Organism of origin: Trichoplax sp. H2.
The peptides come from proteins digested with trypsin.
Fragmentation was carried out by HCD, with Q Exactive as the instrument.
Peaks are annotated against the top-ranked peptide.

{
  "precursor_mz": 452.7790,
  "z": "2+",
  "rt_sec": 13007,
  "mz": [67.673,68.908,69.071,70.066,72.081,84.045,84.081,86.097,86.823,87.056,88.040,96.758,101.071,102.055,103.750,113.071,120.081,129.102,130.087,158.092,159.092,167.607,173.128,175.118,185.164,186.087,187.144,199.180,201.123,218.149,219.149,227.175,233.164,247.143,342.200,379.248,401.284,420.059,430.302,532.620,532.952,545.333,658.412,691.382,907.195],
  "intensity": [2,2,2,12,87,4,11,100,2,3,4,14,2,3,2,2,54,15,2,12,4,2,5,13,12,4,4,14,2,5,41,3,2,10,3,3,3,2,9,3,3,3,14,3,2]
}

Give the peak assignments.
y2 218.149; y4 430.302; y5 545.333; y6 658.412; b2 247.143; y1-H2O 129.102; y1-NH3 130.087; y2-NH3 201.123; a2 219.149; internal LDL 342.200; imm. V 72.081; imm. K-NH3 84.081; imm. L/I 86.097; imm. D 88.040; imm. F 120.081

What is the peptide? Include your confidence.
- VFLDLVAK	0.95